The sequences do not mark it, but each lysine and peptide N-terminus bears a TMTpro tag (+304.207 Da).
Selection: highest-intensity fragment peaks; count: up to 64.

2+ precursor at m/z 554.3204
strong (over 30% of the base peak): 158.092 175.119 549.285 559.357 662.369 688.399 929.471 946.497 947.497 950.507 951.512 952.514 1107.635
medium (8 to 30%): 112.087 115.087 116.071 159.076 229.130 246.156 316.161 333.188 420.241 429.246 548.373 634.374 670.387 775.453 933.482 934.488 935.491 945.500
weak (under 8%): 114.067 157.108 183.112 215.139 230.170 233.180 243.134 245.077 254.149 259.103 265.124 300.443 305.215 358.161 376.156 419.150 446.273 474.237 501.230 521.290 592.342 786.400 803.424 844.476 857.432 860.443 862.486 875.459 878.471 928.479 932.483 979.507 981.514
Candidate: DELLSAR, 98%
Modified residues: only the fixed ones
Elemental formula: C41[13C]7H83N11[15N]2O16
Calculated mass: 1106.6256 Da
Share of listed intensity explained: 53%
Backbone bonds with an ion: 6 of 6
Protein's organism: Homo sapiens
Precursor neutral mass: 1106.626 Da
Labelled peaks: 688.399 (y6) | 175.119 (y1) | 1107.635 (precursor) | 662.369 (b3) | 549.285 (b2) | 559.357 (y5) | 158.092 (y1-NH3) | 420.241 (b1) | 316.161 (y3-NH3) | 775.453 (b4) | 333.188 (y3) | 246.156 (y2) | 229.130 (y2-NH3) | 112.087 (Imm-R-NH3) | 634.374 (a3) | 670.387 (y6-H2O) | 429.246 (y4-NH3) | 159.076 (internal-SA) | 844.476 (b5-H2O) | 243.134 (internal-EL) | 446.273 (y4) | 521.290 (a2) | 862.486 (b5) | 215.139 (internal-EL-CO) | 157.108 (y1-H2O) | 305.215 (intact tag)

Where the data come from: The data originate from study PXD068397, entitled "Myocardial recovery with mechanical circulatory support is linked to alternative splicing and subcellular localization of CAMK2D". In terms of species, the sample is from Homo sapiens. Proteins were proteolysed with trypsin. Which instrument? Q Exactive HF-X. Fragment m/z values are singly charged equivalents where a charge could be assigned, and as recorded otherwise.